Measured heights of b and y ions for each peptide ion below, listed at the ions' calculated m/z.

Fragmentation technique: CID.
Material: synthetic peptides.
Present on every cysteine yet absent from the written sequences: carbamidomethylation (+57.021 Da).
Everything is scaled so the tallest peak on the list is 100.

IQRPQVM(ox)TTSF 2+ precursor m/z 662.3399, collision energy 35
242.150 ... 4 [b2]
253.118 ... 12 [y2]
312.185 ... 1 [b5²⁺]
354.166 ... 5 [y3]
398.251 ... 34 [b3]
435.237 ... 2 [b7²⁺]
455.214 ... 9 [y4]
485.761 ... 6 [b8²⁺]
495.304 ... 2 [b4]
536.284 ... 53 [b9²⁺]
579.800 ... 100 [b10²⁺]
602.249 ... 19 [y5]
605.798 ... 5 [y10²⁺]
623.362 ... 11 [b5]
701.317 ... 5 [y6]
722.431 ... 32 [b6]
829.376 ... 1 [y7]
869.466 ... 29 [b7]
926.429 ... 45 [y8]
970.514 ... 20 [b8]
1071.562 ... 26 [b9]
1082.530 ... 16 [y9]
1158.594 ... 3 [b10]
1210.589 ... 1 [y10]

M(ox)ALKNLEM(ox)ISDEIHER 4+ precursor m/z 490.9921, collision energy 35
175.119 ... 3 [y1]
185.440 ... 2 [y4³⁺]
219.080 ... 8 [b2]
221.114 ... 6 [y3²⁺]
228.454 ... 3 [y5³⁺]
277.656 ... 19 [y4²⁺]
304.162 ... 7 [y2]
332.164 ... 12 [b3]
333.502 ... 15 [y8³⁺]
342.177 ... 8 [y5²⁺]
344.197 ... 7 [b6²⁺]
382.513 ... 18 [y9³⁺]
399.691 ... 12 [y6²⁺]
408.718 ... 26 [b7²⁺]
425.528 ... 7 [y10³⁺]
441.220 ... 20 [y3]
443.207 ... 48 [y7²⁺]
460.259 ... 5 [b4]
463.222 ... 15 [y11³⁺]
482.236 ... 62 [b8²⁺]
499.749 ... 18 [y8²⁺]
501.237 ... 4 [y12³⁺]
553.269 ... 2 [b14³⁺]
554.305 ... 4 [y4]
573.266 ... 100 [y9²⁺]
574.302 ... 20 [b5]
581.630 ... 100 [y14³⁺]
582.294 ... 100 [b10²⁺]
596.283 ... 2 [b15³⁺]
605.309 ... 24 [y15³⁺]
637.788 ... 8 [y10²⁺]
639.807 ... 6 [b11²⁺]
683.347 ... 3 [y5]
687.386 ... 11 [b6]
694.330 ... 2 [y11²⁺]
704.328 ... 9 [b12²⁺]
751.351 ... 7 [y12²⁺]
798.374 ... 4 [y6]
815.399 ... 1 [y13²⁺]
816.428 ... 5 [b7]
829.400 ... 1 [b14²⁺]
885.406 ... 6 [y7]
893.921 ... 1 [b15²⁺]
907.459 ... 1 [y15²⁺]
963.464 ... 2 [b8]
998.490 ... 1 [y8]
1076.548 ... 1 [b9]
1163.580 ... 1 [b10]

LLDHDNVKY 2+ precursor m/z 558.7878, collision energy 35
182.081 ... 5 [y1]
227.175 ... 5 [b2]
262.147 ... 1 [y4²⁺]
310.176 ... 11 [y2]
342.202 ... 4 [b3]
388.190 ... 4 [y6²⁺]
404.203 ... 1 [b7²⁺]
409.245 ... 2 [y3]
445.704 ... 25 [y7²⁺]
468.251 ... 18 [b8²⁺]
479.261 ... 4 [b4]
502.246 ... 9 [y8²⁺]
523.287 ... 7 [y4]
594.288 ... 10 [b5]
638.314 ... 6 [y5]
708.331 ... 6 [b6]
775.373 ... 11 [y6]
807.400 ... 100 [b7]
890.400 ... 21 [y7]
935.495 ... 9 [b8]
1003.484 ... 1 [y8]

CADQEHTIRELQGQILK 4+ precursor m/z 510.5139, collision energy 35
147.113 ... 2 [y1]
187.144 ... 14 [y3²⁺]
232.075 ... 15 [b2]
251.173 ... 3 [y4²⁺]
260.197 ... 6 [y2]
343.713 ... 4 [y6²⁺]
347.102 ... 14 [b3]
362.221 ... 13 [y9³⁺]
371.135 ... 10 [b6²⁺]
371.170 ... 10 [b9³⁺]
373.281 ... 8 [y3]
399.915 ... 2 [y10³⁺]
414.184 ... 4 [b10³⁺]
421.659 ... 7 [b7²⁺]
433.598 ... 5 [y11³⁺]
451.879 ... 4 [b11³⁺]
464.777 ... 4 [y8²⁺]
475.161 ... 11 [b4]
478.201 ... 6 [b8²⁺]
479.284 ... 42 [y12³⁺]
494.565 ... 6 [b12³⁺]
513.572 ... 2 [b13³⁺]
522.298 ... 4 [y13³⁺]
542.827 ... 3 [y9²⁺]
556.251 ... 26 [b9²⁺]
556.258 ... 26 [b14³⁺]
558.361 ... 36 [y5]
564.985 ... 30 [y14³⁺]
593.953 ... 7 [b15³⁺]
599.369 ... 26 [y10²⁺]
627.006 ... 100 [y16³⁺]
631.648 ... 5 [b16³⁺]
649.893 ... 75 [y11²⁺]
677.314 ... 6 [b11²⁺]
686.420 ... 8 [y6]
718.423 ... 19 [y12²⁺]
741.262 ... 4 [b6]
741.344 ... 4 [b12²⁺]
769.854 ... 4 [b13²⁺]
782.944 ... 3 [y13²⁺]
799.504 ... 1 [y7]
833.884 ... 43 [b14²⁺]
842.310 ... 1 [b7]
846.973 ... 2 [y14²⁺]
890.426 ... 24 [b15²⁺]
928.546 ... 1 [y8]
946.968 ... 1 [b16²⁺]
1111.495 ... 1 [b9]
1353.622 ... 1 [b11]

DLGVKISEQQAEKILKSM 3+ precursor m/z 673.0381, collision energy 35
229.118 ... 11 [b2]
237.090 ... 15 [y2]
257.155 ... 2 [b5²⁺]
286.140 ... 12 [b3]
296.180 ... 1 [y5²⁺]
357.213 ... 12 [b7²⁺]
360.228 ... 7 [y6²⁺]
365.185 ... 13 [y3]
385.208 ... 11 [b4]
421.735 ... 3 [b8²⁺]
424.749 ... 3 [y7²⁺]
460.268 ... 7 [y8²⁺]
478.269 ... 11 [y4]
485.764 ... 6 [b9²⁺]
513.303 ... 6 [b5]
524.297 ... 13 [y9²⁺]
549.793 ... 14 [b10²⁺]
585.312 ... 22 [b11²⁺]
588.326 ... 14 [y10²⁺]
591.353 ... 26 [y5]
626.387 ... 21 [b6]
649.833 ... 9 [b12²⁺]
696.364 ... 20 [y12²⁺]
713.419 ... 24 [b7]
713.880 ... 14 [b13²⁺]
719.448 ... 14 [y6]
752.906 ... 36 [y13²⁺]
770.422 ... 51 [b14²⁺]
816.953 ... 63 [y14²⁺]
826.965 ... 88 [b15²⁺]
842.462 ... 21 [b8]
848.491 ... 16 [y7]
866.487 ... 8 [y15²⁺]
891.012 ... 100 [b16²⁺]
894.998 ... 42 [y16²⁺]
919.528 ... 17 [y8]
934.528 ... 50 [b17²⁺]
951.540 ... 2 [y17²⁺]
970.520 ... 12 [b9]
1047.587 ... 4 [y9]
1098.579 ... 6 [b10]
1169.616 ... 4 [b11]
1175.645 ... 1 [y10]
1298.659 ... 11 [b12]
1304.688 ... 1 [y11]
1391.720 ... 1 [y12]
1426.754 ... 2 [b13]
1504.804 ... 1 [y13]
1539.838 ... 1 [b14]
1652.922 ... 1 [b15]

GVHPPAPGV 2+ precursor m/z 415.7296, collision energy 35
118.086 ... 1 [y1]
157.097 ... 6 [b2]
175.108 ... 1 [y2]
196.108 ... 1 [b4²⁺]
244.634 ... 1 [b5²⁺]
272.160 ... 89 [y3]
280.153 ... 1 [b6²⁺]
294.156 ... 6 [b3]
328.679 ... 16 [b7²⁺]
337.685 ... 1 [y7²⁺]
343.198 ... 1 [y4]
357.190 ... 7 [b8²⁺]
387.219 ... 1 [y8²⁺]
391.209 ... 1 [b4]
440.250 ... 1 [y5]
488.262 ... 1 [b5]
537.303 ... 7 [y6]
559.299 ... 100 [b6]
656.352 ... 1 [b7]
674.362 ... 2 [y7]
713.373 ... 8 [b8]

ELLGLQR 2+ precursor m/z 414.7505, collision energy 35
175.119 ... 15 [y1]
237.145 ... 1 [y4²⁺]
243.134 ... 11 [b2]
293.687 ... 63 [y5²⁺]
303.178 ... 76 [y2]
350.229 ... 12 [y6²⁺]
356.218 ... 6 [b3]
416.262 ... 1 [y3]
473.283 ... 100 [y4]
526.324 ... 2 [b5]
586.367 ... 27 [y5]
654.382 ... 1 [b6]
699.451 ... 1 [y6]

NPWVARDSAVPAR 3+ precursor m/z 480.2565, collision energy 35
172.108 ... 3 [y3²⁺]
175.119 ... 8 [y1]
212.103 ... 6 [b2]
221.642 ... 5 [y4²⁺]
246.156 ... 3 [y2]
257.161 ... 1 [y5²⁺]
300.677 ... 2 [y6²⁺]
343.209 ... 46 [y3]
358.190 ... 3 [y7²⁺]
362.698 ... 10 [b6²⁺]
398.182 ... 12 [b3]
420.212 ... 7 [b7²⁺]
436.241 ... 17 [y8²⁺]
442.277 ... 100 [y4]
463.728 ... 15 [b8²⁺]
471.759 ... 85 [y9²⁺]
497.251 ... 6 [b4]
499.246 ... 7 [b9²⁺]
513.314 ... 10 [y5]
521.294 ... 39 [y10²⁺]
548.780 ... 18 [b10²⁺]
568.288 ... 3 [b5]
597.307 ... 7 [b11²⁺]
600.346 ... 5 [y6]
614.333 ... 35 [y11²⁺]
632.825 ... 6 [b12²⁺]
662.860 ... 6 [y12²⁺]
715.373 ... 5 [y7]
724.389 ... 3 [b6]
839.416 ... 1 [b7]
871.474 ... 1 [y8]
926.448 ... 1 [b8]
942.512 ... 1 [y9]
997.485 ... 4 [b9]
1041.580 ... 1 [y10]
1096.553 ... 1 [b10]

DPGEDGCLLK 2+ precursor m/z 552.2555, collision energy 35
213.087 ... 16 [b2]
260.197 ... 8 [y2]
270.108 ... 10 [b3]
353.184 ... 1 [y6²⁺]
373.281 ... 7 [y3]
399.151 ... 44 [b4]
446.216 ... 7 [y8²⁺]
494.742 ... 65 [y9²⁺]
514.178 ... 26 [b5]
533.312 ... 5 [y4]
571.199 ... 3 [b6]
590.333 ... 37 [y5]
705.360 ... 100 [y6]
731.230 ... 5 [b7]
834.403 ... 24 [y7]
844.314 ... 11 [b8]
891.424 ... 54 [y8]
957.398 ... 29 [b9]
988.477 ... 1 [y9]